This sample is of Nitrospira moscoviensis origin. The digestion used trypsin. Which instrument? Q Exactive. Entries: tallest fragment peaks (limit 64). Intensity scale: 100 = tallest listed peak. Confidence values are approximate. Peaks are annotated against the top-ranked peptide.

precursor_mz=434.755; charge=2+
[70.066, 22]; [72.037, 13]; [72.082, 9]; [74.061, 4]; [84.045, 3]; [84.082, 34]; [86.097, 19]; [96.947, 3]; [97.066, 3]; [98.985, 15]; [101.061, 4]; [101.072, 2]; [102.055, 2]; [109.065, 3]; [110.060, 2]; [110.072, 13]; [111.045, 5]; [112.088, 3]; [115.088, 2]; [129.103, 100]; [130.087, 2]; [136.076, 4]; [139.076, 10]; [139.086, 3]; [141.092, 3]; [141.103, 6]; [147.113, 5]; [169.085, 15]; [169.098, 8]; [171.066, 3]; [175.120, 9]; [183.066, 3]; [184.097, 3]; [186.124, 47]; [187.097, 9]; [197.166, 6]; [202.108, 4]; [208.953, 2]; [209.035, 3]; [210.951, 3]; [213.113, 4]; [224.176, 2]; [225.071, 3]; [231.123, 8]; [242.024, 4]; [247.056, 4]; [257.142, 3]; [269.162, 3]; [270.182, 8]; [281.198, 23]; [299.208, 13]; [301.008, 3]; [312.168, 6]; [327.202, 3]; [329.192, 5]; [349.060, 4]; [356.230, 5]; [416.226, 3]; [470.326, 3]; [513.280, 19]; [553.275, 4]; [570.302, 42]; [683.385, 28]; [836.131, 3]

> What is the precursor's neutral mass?
Multiplying (m/z − 1.00728) by 2 gives a neutral mass of 867.495 Da.

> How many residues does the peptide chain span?
Length: 9 residues.

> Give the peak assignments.
175.12 (y(1) +R); 329.19 (y(3) +PG); 416.23 (y(4) +S); 513.28 (y(5) +P); 257.14 (y(5)²⁺); 570.30 (y(6) +G); 683.39 (y(7) +L); 186.12 (b(2) +GK); 299.21 (b(3) +L); 356.23 (b(4) +G); 312.17 (y(3)-NH3); 553.28 (y(6)-NH3); 169.10 (b(2)-NH3); 281.20 (b(3)-H2O); 70.07 (immonium P); 84.08 (immonium K-NH3); 86.10 (immonium L/I); 112.09 (immonium R-NH3)

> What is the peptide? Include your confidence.
GKLGPSPGR (secure)

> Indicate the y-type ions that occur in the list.
y1, y3, y4, y5, y6 and y7.

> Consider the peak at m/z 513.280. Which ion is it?
m/z: 513.280 | Ion: y(5) | Description: the last 5 residues (PSPGR), charge 1+

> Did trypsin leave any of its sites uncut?
1, namely after K2.

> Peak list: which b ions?
b2, b3 and b4.